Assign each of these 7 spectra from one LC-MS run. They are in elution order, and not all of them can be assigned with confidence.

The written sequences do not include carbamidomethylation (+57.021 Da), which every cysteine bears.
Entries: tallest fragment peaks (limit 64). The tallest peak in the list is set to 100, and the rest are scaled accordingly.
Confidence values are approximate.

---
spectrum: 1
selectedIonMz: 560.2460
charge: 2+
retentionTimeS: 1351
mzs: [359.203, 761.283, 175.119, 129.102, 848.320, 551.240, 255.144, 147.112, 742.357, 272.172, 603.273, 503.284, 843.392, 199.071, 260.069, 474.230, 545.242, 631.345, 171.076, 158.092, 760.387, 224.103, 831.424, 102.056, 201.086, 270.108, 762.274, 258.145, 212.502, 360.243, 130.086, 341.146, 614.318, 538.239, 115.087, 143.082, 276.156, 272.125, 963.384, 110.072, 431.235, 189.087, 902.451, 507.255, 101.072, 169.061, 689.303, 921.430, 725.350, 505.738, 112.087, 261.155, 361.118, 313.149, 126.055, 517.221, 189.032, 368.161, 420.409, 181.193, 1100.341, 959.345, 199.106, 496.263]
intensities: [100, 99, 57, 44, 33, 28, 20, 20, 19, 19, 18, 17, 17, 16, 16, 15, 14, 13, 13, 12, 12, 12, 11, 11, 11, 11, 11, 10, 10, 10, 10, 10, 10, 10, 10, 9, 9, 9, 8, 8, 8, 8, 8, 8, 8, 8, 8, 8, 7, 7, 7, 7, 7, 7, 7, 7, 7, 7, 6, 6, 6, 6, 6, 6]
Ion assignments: {"y1 +R": 175.119, "y2 +P": 272.172, "y3 +S": 359.203, "y4 +D": 474.230, "y5 +E": 603.273, "b1 +[Formyl]-C": 189.032, "b2 +A": 260.069, "b3 +T": 361.118, "b4 +R": 517.221, "b6 +ED": 761.283, "b7 +S": 848.320, "y1-NH3": 158.092, "y2-NH3": 255.144, "y7-NH3": 843.392, "precursor-H2O++": 551.240, "immonium E": 102.056, "immonium R-NH3": 112.087}
Match: [Formyl]-CATREDSPR - 90%
Protein's organism: Mus musculus
Stretches of unproven order: none

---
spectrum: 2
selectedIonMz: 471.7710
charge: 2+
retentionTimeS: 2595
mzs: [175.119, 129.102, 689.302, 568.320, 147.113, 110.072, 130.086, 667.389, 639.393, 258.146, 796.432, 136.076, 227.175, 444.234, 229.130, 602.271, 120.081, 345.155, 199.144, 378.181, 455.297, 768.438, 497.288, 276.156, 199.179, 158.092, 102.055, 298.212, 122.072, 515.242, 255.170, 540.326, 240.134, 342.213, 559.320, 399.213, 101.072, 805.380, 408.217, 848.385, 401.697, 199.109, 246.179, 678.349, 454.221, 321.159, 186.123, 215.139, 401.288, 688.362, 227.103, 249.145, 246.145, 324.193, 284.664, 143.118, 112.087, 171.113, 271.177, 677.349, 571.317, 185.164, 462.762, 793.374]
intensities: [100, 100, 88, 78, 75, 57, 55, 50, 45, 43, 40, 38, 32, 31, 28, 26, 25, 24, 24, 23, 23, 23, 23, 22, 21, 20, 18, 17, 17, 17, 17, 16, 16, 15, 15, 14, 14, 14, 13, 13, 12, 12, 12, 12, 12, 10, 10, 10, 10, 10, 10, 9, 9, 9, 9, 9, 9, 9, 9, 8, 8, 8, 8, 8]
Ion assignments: {"y1 +K": 147.113, "y2 +E": 276.156, "b4": 497.288, "b4++": 249.145, "b5 +A": 568.320, "b5++": 284.664, "b6 +V": 667.389, "b7 +E": 796.432, "y1-H2O": 129.102, "y1-NH3": 130.086, "y2-H2O": 258.146, "a5": 540.326, "a6": 639.393, "a7": 768.438, "precursor-H2O++": 462.762, "immonium Q": 101.072, "immonium E": 102.055, "immonium R-NH3": 112.087}
Match: [Formyl]-RIAQAVEK - 55%

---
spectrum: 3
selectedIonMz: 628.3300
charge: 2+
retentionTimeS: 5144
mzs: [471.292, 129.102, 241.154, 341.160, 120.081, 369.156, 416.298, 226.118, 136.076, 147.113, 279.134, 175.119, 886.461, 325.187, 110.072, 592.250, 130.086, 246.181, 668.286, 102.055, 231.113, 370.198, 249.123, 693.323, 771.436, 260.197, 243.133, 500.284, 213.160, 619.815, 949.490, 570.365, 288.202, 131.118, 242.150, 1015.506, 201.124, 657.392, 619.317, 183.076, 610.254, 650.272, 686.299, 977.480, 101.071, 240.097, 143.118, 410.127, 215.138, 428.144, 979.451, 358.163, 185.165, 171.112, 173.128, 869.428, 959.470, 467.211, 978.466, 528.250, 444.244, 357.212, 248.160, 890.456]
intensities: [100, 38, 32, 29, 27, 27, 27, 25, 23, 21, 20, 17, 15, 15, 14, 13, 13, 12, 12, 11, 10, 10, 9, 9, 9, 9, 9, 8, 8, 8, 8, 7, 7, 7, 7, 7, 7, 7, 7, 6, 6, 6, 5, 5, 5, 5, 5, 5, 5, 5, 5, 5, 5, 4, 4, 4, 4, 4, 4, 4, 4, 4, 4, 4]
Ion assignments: {"y1 +K": 147.113, "y2 +V": 246.181, "y4 +PQ": 471.292, "y5 +V": 570.365, "y6 +S": 657.392, "y7 +N": 771.436, "y8 +D": 886.461, "y9 +E": 1015.506, "b2 +[Formyl]-VL": 241.154, "b3 +E": 370.198, "b6 +DNS": 686.299, "y1-H2O": 129.102, "y1-NH3": 130.086, "y3-NH3": 357.212, "y8-NH3": 869.428, "b4-H2O": 467.211, "b6-H2O": 668.286, "a2": 213.160, "precursor-NH3++": 619.815, "int. VPQ": 325.187, "int. LED": 358.163, "immonium Q": 101.071, "immonium E": 102.055}
Match: [Formyl]-VLEDNSVPQVK - 90%
Protein's organism: Mus musculus
Stretches of unproven order: V1-L2, P8-Q9

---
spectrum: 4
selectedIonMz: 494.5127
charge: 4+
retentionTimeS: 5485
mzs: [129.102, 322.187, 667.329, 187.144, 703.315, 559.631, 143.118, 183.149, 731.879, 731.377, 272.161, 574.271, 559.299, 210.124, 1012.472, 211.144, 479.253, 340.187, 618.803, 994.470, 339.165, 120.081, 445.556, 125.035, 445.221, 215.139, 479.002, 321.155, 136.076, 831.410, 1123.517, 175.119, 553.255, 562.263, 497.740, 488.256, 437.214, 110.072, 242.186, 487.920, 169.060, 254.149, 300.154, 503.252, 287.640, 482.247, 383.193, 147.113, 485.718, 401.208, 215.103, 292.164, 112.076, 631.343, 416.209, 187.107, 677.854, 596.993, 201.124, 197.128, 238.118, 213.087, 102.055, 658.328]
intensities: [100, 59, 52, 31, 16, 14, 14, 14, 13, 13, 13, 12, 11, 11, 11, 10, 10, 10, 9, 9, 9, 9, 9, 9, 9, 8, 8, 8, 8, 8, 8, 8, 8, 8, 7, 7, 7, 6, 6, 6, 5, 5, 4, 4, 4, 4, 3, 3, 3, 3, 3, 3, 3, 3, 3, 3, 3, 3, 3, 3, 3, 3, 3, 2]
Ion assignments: {"y1 +R": 175.119, "y2 +F": 322.187, "y3 +D": 437.214, "y4 +H": 574.271, "y4++": 287.640, "y5 +E": 703.315, "y6 +K": 831.410, "y6++": 416.209, "y7 +Y": 994.470, "y7++": 497.740, "y8 +E": 1123.517, "y8++": 562.263, "y9++ +L": 618.803, "y10++ +P": 667.329, "y10+++": 445.221, "y11++ +K": 731.377, "y11+++": 487.920, "y13+++ +TL": 559.299, "y14+++ +I": 596.993, "b3 +[Formyl]-TGI": 300.154, "y8-H2O++": 553.255, "y10-H2O++": 658.328, "b2-H2O": 169.060, "b4-H2O": 383.193, "a1": 102.055, "a3": 272.161, "int. PL-CO": 183.149, "int. IT-CO": 187.144, "int. IT-H2O": 197.128, "int. PL": 211.144, "int. IT": 215.139, "int. LK": 242.186, "int. YK": 292.164, "int. PLE": 340.187, "int. PLEY": 503.252, "int. PLEYK": 631.343, "immonium H": 110.072, "immonium F": 120.081, "immonium Y": 136.076, "y10+++ 13C": 445.556, "y11+++ 13C": 488.256, "y13+++ 13C": 559.631, "y11++ 13C": 731.879}
Match: [Formyl]-TGITLKPLEYKEHDFR - 65%; alternatively TGIT[Formyl]LKPLEYKEHDFR - 15%
Protein's organism: Mus musculus

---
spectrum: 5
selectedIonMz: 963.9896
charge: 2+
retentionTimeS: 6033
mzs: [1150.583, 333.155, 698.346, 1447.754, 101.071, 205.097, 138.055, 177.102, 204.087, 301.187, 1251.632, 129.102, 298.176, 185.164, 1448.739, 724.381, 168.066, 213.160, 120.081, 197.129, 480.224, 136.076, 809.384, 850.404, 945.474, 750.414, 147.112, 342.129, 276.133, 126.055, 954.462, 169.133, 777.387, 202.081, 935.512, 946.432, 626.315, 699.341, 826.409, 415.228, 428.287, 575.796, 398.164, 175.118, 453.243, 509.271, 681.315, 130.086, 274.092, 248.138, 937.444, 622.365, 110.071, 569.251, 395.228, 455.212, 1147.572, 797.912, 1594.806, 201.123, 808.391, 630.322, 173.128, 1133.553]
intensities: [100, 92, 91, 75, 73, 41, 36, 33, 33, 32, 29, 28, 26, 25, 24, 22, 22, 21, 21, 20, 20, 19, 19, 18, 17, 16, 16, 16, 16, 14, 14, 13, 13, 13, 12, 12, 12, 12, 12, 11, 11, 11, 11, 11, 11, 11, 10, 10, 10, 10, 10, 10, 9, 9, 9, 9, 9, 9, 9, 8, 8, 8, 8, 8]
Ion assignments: {"y1 +K": 147.112, "y3 +PG": 301.187, "y4 +N": 415.228, "y7 +PGE": 698.346, "y8 +Q": 826.409, "y9 +Q": 954.462, "y11 +PV": 1150.583, "y11++": 575.796, "y12 +T": 1251.632, "y12++": 626.315, "y14 +PV": 1447.754, "y14++": 724.381, "y15++ +F": 797.912, "b2 +GF": 205.097, "b3 +Q": 333.155, "b4 +F": 480.224, "b7 +PVT": 777.387, "y1-H2O": 129.102, "y1-NH3": 130.086, "y7-NH3": 681.315, "y8-H2O": 808.391, "y8-NH3": 809.384, "y9-NH3": 937.444, "y11-NH3": 1133.553, "a2": 177.102, "int. PV-CO": 169.133, "int. VT-CO": 173.128, "int. PV": 197.129, "int. VT": 201.123, "int. FQ-CO": 248.138, "int. FQ": 276.133, "int. PVT": 298.176, "int. PVTP": 395.228, "int. PGEN": 398.164, "int. PVQQ": 453.243, "immonium Q": 101.071, "immonium F": 120.081}
Match: GFQFPVTPVQQPGENPGK - 99%
Protein's organism: Mus musculus
Stretches of unproven order: G1-F2, P5-V6, P8-V9, P12-E14, P16-G17

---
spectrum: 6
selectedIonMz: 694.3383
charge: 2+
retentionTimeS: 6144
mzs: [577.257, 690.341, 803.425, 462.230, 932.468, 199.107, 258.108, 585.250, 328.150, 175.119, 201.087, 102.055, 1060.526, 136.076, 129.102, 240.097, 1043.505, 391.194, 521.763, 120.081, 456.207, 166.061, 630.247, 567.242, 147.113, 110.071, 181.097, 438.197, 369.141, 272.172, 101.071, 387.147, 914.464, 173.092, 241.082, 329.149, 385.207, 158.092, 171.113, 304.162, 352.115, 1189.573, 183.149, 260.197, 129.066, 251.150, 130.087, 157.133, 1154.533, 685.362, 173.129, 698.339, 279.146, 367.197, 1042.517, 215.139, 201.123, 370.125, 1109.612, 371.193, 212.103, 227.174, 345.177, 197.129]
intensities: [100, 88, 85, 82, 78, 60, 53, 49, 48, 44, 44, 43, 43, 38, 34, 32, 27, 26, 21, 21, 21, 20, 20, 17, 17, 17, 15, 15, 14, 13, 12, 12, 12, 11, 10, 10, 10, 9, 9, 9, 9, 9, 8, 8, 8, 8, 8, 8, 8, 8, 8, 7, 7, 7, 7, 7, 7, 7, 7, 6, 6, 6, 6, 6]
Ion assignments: {"y1 +R": 175.119, "y2 +E": 304.162, "y3 +S": 391.194, "y4 +A": 462.230, "y5 +D": 577.257, "y6 +L": 690.341, "y7 +L": 803.425, "y8 +E": 932.468, "y9 +Q": 1060.526, "y10 +E": 1189.573, "b2 +[Formyl]-VA": 199.107, "b3 +E": 328.150, "b4 +Q": 456.207, "b5 +E": 585.250, "b6 +L": 698.339, "y1-NH3": 158.092, "y8-H2O": 914.464, "y9-H2O": 1042.517, "y9-NH3": 1043.505, "y9-H2O++": 521.763, "b2-H2O": 181.097, "b4-H2O": 438.197, "b5-H2O": 567.242, "a2": 171.113, "int. AE-CO": 173.092, "int. AE": 201.087, "int. LL": 227.174, "int. EQ-H2O": 240.097, "int. EQ": 258.108, "int. QEL": 371.193, "immonium Q": 101.071, "immonium E": 102.055}
Match: [Formyl]-VAEQELLDASER - 85%
Protein's organism: Mus musculus
Stretches of unproven order: V1-A2

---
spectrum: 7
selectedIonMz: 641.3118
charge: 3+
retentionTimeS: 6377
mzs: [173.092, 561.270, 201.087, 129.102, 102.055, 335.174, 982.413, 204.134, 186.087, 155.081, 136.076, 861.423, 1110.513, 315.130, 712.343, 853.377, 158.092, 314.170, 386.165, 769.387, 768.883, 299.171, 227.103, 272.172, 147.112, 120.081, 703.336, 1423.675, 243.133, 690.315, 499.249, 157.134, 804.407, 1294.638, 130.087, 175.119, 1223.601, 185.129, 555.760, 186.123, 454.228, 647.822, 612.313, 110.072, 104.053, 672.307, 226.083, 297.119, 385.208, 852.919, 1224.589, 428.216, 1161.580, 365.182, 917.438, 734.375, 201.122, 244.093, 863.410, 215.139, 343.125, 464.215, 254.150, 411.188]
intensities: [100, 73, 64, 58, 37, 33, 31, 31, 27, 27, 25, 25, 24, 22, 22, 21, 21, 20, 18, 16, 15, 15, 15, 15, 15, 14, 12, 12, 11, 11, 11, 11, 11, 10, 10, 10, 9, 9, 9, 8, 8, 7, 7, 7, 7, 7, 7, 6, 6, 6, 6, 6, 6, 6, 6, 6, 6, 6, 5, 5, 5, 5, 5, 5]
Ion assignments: {"y1 +K": 147.112, "y2 +G": 204.134, "y3 +M": 335.174, "y4 +E": 464.215, "y5 +P": 561.270, "y6 +E": 690.315, "y7 +Y": 853.377, "y8 +E": 982.413, "y9 +K": 1110.513, "y9++": 555.760, "y10 +L": 1223.601, "y11 +A": 1294.638, "y11++": 647.822, "y12 +E": 1423.675, "y12++": 712.343, "y13++ +I": 768.883, "y14++ +A": 804.407, "y15++ +N": 861.423, "b2 +AE": 201.087, "b3 +N": 315.130, "b4 +A": 386.165, "b5 +I": 499.249, "y1-H2O": 129.102, "y1-NH3": 130.087, "y2-H2O": 186.123, "y6-H2O": 672.307, "y12-H2O++": 703.336, "y15-NH3++": 852.919, "y16-NH3++": 917.438, "b3-H2O": 297.119, "a2": 173.092, "int. AI-CO": 157.134, "int. NA-CO": 158.092, "int. AI": 185.129, "int. NA": 186.087, "int. IE-CO": 215.139, "int. EN-H2O": 226.083, "int. EP": 227.103, "int. IE": 243.133, "int. EN": 244.093, "int. NAI": 299.171, "int. AIE": 314.170, "int. AIEA": 385.208, "int. ENAI": 428.216, "immonium E": 102.055, "immonium M": 104.053, "immonium Y": 136.076, "y13++ 13C": 769.387}
Match: AENAIEALKEYEPEMGK - 99%
Stretches of unproven order: A1-E2

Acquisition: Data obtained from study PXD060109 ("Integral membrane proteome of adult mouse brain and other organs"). The sample is from Mus musculus. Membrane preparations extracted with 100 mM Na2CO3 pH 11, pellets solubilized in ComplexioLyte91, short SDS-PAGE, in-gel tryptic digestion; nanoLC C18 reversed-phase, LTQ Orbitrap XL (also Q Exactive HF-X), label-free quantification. Sample details: genotype: wild type; material: skeletal muscle; extract: integral membrane fraction (carbonate-extracted); time: adult. Peptides were generated by digestion with trypsin.